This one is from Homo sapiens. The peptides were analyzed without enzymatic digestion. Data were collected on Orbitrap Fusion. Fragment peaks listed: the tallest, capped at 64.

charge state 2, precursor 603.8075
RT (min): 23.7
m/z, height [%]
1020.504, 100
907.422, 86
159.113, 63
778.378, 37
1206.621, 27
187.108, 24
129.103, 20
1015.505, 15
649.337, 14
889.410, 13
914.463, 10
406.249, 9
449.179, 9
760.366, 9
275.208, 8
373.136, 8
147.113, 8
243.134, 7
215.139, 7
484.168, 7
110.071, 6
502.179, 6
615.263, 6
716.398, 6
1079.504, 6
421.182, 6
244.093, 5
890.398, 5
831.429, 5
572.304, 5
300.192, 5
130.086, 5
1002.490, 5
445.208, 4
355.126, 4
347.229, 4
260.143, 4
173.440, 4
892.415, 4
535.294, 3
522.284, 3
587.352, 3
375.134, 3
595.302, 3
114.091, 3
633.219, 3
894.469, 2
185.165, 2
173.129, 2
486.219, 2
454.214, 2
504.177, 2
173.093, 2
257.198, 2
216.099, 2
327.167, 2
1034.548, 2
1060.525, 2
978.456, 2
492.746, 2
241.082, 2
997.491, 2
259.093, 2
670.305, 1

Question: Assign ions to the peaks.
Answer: 147.113 is y1+ +K; 275.208 is y2+ +K; 406.249 is y3+ +M; 535.294 is y4+ +E; 649.337 is y5+ +N; 778.378 is y6+ +E; 907.422 is y7+ +E; 454.214 is y7++; 1020.504 is y8+ +I; 187.108 is b2+ +SV; 300.192 is b3+ +I; 129.103 is y1-H2O+; 130.086 is y1-NH3+; 257.198 is y2-H2O+; 760.366 is y6-H2O+; 889.410 is y7-H2O+; 890.398 is y7-NH3+; 445.208 is y7-H2O++; 1002.490 is y8-H2O+; 159.113 is a2+; 215.139 is internal-IE-CO; 216.099 is internal-EN-CO; 241.082 is internal-EE-H2O; 243.134 is internal-IE; 244.093 is internal-EN; 259.093 is internal-EE; 260.143 is internal-MK; 355.126 is internal-EEN-H2O; 373.136 is internal-EEN; 375.134 is internal-NEM; 486.219 is internal-IEEN; 502.179 is internal-EENE; 504.177 is internal-ENEM

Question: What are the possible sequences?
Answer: SVIEENEMKK
How sure: 99%

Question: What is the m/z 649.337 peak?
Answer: m/z 649.337: y5+, the last 5 residues (NEMKK), charge 1+.

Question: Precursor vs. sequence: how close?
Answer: The calculated m/z comes out at 603.8054, for an error of +3.5 ppm.